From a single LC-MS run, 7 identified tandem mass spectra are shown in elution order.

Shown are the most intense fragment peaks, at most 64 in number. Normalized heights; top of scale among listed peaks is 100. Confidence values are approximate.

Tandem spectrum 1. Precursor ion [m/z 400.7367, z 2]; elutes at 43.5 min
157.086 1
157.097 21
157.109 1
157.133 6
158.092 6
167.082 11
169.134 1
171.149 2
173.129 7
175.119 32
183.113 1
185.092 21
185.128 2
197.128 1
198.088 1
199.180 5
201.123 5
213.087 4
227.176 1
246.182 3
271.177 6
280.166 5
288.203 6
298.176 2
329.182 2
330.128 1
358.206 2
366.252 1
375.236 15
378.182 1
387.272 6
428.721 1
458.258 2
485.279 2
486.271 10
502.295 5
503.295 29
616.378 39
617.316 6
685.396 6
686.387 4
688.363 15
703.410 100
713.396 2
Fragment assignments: 157.097 = a2 | 157.109 = y1-H2O | 158.092 = y1-NH3 | 167.082 = b2-H2O | 173.129 = int. SL-CO | 175.119 = y1 | 183.113 = int. SL-H2O | 185.092 = b2 | 201.123 = int. SL | 271.177 = y2-NH3 | 280.166 = b3-H2O | 288.203 = y2 | 298.176 = b3 | 329.182 = int. SLQ | 358.206 = y3-NH3 | 375.236 = y3 | 485.279 = y4-H2O | 486.271 = y4-NH3 | 503.295 = y4 | 616.378 = y5 | 685.396 = y6-H2O | 686.387 = y6-NH3 | 703.410 = y6
Potential peptides: {"PSLQSLR": "secure, 99%"}
PTMs: none
Molecular formula: C34H61N11O11
Stretches of unproven order: none

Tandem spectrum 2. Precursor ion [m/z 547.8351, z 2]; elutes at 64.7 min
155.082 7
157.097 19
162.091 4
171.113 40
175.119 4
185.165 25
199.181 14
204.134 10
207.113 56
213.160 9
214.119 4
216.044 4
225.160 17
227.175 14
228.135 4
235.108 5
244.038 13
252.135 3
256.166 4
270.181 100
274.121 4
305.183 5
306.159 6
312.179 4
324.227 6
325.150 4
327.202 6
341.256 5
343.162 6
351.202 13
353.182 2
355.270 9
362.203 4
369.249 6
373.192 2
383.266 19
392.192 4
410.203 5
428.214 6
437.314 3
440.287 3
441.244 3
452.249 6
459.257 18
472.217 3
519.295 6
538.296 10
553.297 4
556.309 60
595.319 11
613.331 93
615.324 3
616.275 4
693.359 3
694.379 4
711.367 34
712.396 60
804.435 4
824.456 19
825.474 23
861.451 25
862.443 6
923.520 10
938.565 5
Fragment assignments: 155.082 = int. GP | 157.097 = b2 | 185.165 = int. VL-CO | 199.181 = int. LI-CO | 204.134 = y2 | 213.160 = int. VL | 227.175 = int. LI | 252.135 = int. GPP | 270.181 = b3 | 305.183 = y3 | 351.202 = int. VGPP | 353.182 = int. PPGT | 355.270 = a4 | 362.203 = y4 | 383.266 = b4 | 410.203 = int. PPGTG | 441.244 = y5-H2O | 459.257 = y5 | 538.296 = y6-H2O | 556.309 = y6 | 595.319 = y7-H2O | 613.331 = y7 | 712.396 = y8 | 938.565 = y10
Potential peptides: {"GVLIVGPPGTGK": "secure, 99%"}
PTMs: none
Molecular formula: C50H87N13O14
Stretches of unproven order: G1-V2, G11-K12

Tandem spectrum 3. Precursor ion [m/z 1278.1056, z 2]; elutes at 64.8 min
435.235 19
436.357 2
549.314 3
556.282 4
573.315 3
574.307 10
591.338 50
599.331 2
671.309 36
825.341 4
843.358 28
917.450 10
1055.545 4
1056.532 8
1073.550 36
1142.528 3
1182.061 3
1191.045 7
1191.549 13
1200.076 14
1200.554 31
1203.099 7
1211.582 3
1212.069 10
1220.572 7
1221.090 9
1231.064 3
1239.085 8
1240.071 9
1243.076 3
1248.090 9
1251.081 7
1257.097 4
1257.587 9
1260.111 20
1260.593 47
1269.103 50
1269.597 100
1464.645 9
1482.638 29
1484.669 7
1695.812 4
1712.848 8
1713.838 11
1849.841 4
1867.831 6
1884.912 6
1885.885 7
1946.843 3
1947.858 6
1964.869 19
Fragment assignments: 435.235 = y3 | 556.282 = b5 | 574.307 = y4-NH3 | 591.338 = y4 | 671.309 = b6 | 825.341 = b8-H2O | 843.358 = b8 | 1055.545 = y9-H2O | 1056.532 = y9-NH3 | 1073.550 = y9 | 1142.528 = y20++ | 1182.061 = b21-H2O++ | 1191.045 = b21++ | 1191.549 = b21++ iso1 | 1211.582 = y21-H2O++ | 1212.069 = y21-NH3++ | 1220.572 = y21++ | 1269.103 = precursor-H2O++ | 1269.597 = precursor-NH3++ | 1464.645 = b13-H2O | 1482.638 = b13 | 1695.812 = y14-NH3 | 1712.848 = y14 | 1713.838 = y14 iso1 | 1849.841 = b17 | 1867.831 = y16-NH3 | 1884.912 = y16 | 1946.843 = b18-H2O | 1947.858 = b18-NH3 | 1964.869 = b18
Potential peptides: {"DRGINDGDYVYVDGNPVDRPYR": "probable, 90%"}
PTMs: none
Molecular formula: C110H163N33O38
Stretches of unproven order: G3-N5, G7-D8, Y9-D13, G14-V17, P20-Y21

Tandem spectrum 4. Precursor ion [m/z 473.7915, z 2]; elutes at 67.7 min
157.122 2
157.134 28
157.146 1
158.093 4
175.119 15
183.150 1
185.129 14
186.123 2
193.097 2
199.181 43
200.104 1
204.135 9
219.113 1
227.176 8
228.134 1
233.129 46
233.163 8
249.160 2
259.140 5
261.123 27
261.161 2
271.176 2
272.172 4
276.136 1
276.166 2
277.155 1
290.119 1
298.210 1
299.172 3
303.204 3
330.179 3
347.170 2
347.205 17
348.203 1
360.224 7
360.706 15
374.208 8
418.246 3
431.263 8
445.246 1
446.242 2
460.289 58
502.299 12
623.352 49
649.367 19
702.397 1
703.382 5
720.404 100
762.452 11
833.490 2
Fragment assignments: 157.134 = int. LA-CO | 158.093 = y1-NH3 | 175.119 = y1 | 185.129 = int. LA | 199.181 = a2 | 227.176 = b2 | 233.129 = int. PY-CO | 249.160 = int. YL-CO | 259.140 = y2-NH3 | 261.123 = int. PY | 276.166 = y2 | 277.155 = int. YL | 330.179 = y3-NH3 | 347.205 = y3 | 360.706 = y6++ | 374.208 = int. IPY | 445.246 = int. PYLA | 460.289 = y4 | 623.352 = y5 | 702.397 = y6-H2O | 703.382 = y6-NH3 | 720.404 = y6 | 833.490 = y7
Potential peptides: {"IIPYLATR": "probable, 90%", "ILPYLATR": "outside chance, 10%"}
PTMs: none
Molecular formula: C45H75N11O11
Stretches of unproven order: none

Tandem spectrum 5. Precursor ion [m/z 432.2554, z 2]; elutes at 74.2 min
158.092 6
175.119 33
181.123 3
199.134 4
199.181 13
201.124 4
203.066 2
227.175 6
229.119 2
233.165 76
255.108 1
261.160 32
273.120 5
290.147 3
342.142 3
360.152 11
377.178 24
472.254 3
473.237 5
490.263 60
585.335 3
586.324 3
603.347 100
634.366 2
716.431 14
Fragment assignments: 158.092 = y1-NH3 | 175.119 = y1 | 199.181 = int. LI-CO | 201.124 = int. LS | 203.066 = int. SD | 227.175 = int. LI | 233.165 = a2 | 261.160 = b2 | 273.120 = y2-NH3 | 290.147 = y2 | 360.152 = y3-NH3 | 377.178 = y3 | 472.254 = y4-H2O | 473.237 = y4-NH3 | 490.263 = y4 | 585.335 = y5-H2O | 586.324 = y5-NH3 | 603.347 = y5 | 716.431 = y6
Potential peptides: {"FLILSDR": "secure, 99%"}
PTMs: none
Molecular formula: C40H66N10O11
Stretches of unproven order: none

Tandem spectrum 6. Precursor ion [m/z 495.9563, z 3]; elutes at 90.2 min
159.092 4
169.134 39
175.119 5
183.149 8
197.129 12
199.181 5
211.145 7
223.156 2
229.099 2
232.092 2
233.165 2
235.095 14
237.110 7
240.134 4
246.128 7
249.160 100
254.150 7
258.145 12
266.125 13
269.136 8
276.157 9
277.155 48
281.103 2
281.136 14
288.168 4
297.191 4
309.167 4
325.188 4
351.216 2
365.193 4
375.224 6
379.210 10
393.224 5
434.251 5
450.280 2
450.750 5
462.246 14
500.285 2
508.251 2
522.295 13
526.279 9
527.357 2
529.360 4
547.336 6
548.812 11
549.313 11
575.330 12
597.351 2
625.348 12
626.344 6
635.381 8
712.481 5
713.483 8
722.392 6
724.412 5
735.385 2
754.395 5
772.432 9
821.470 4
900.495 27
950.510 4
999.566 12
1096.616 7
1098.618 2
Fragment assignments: 169.134 = int. PV-CO | 183.149 = int. LP-CO | 197.129 = int. PV | 211.145 = int. LP | 249.160 = a2 | 254.150 = int. PVG | 258.145 = y2-H2O | 266.125 = int. GAH | 276.157 = y2 | 277.155 = b2 | 325.188 = int. PVGA | 365.193 = int. VGAH | 375.224 = y3 | 379.210 = int. GAHI | 450.750 = y8++ | 462.246 = int. PVGAH | 500.285 = y9++ | 522.295 = y4 | 548.812 = y10++ | 549.313 = y10++ iso1 | 575.330 = int. PVGAHI | 635.381 = y5 | 772.432 = y6 | 900.495 = y8 | 999.566 = y9 | 1096.616 = y10
Potential peptides: {"YLLPVGAHIFVEK": "secure, 99%"}
PTMs: none
Molecular formula: C73H112N16O17
Stretches of unproven order: Y1-L2, G6-A7, E12-K13

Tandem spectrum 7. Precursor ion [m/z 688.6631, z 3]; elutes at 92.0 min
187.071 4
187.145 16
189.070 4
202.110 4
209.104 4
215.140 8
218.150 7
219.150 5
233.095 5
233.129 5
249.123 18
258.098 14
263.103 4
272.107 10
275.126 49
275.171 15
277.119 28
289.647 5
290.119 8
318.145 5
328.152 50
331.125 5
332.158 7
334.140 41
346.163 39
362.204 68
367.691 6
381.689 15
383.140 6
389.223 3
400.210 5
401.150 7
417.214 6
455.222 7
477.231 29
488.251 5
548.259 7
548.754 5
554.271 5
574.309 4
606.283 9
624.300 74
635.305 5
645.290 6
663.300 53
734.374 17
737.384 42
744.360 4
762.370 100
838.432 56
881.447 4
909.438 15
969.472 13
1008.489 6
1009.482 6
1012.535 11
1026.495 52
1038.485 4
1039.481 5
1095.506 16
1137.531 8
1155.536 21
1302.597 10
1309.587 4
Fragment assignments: 187.071 = int. EG | 187.145 = int. TI-CO | 189.070 = int. GM | 209.104 = int. HA | 215.140 = int. TI | 218.150 = y2 | 233.095 = int. MT | 249.123 = int. FE-CO | 263.103 = int. FD | 272.107 = int. GMT-H2O | 275.126 = b2 | 275.171 = y3 | 277.119 = int. FE | 290.119 = int. GMT | 318.145 = int. PYG | 328.152 = b3-H2O | 331.125 = int. DSGA | 332.158 = b6++ | 334.140 = int. FEG | 346.163 = b3 | 362.204 = y4 | 381.689 = b7++ | 417.214 = int. PYGV | 455.222 = b8++ | 477.231 = y5 | 548.259 = b10++ | 606.283 = b5 | 624.300 = y6 | 635.305 = a6 | 645.290 = b6-H2O | 663.300 = b6 | 734.374 = a7 | 737.384 = y7 | 744.360 = b7-H2O | 762.370 = b7 | 838.432 = y8 | 881.447 = a8 | 909.438 = b8 | 969.472 = y9 | 1008.489 = y10-H2O | 1026.495 = y10 | 1038.485 = b9 | 1039.481 = b9 iso1 | 1095.506 = b10 | 1137.531 = y11-H2O | 1155.536 = y11 | 1302.597 = y12 | 1309.587 = b12-H2O
Potential peptides: {"HHAPYGVFEGMTIFDSGAK": "secure, 99%"}
PTMs: none
Molecular formula: C94H134N24O27S
Stretches of unproven order: P4-Y5, A18-K19

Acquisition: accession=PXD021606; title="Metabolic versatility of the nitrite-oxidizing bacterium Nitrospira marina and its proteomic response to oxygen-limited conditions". The sample material stems from Nitrospira marina Nb-295. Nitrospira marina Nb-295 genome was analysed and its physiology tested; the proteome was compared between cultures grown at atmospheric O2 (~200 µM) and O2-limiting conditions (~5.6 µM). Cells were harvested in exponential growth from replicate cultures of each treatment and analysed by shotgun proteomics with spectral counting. Recorded for this sample: strain: Nb-295; material: cells. Enzyme: trypsin. Measurements were performed with Q Exactive as the instrument.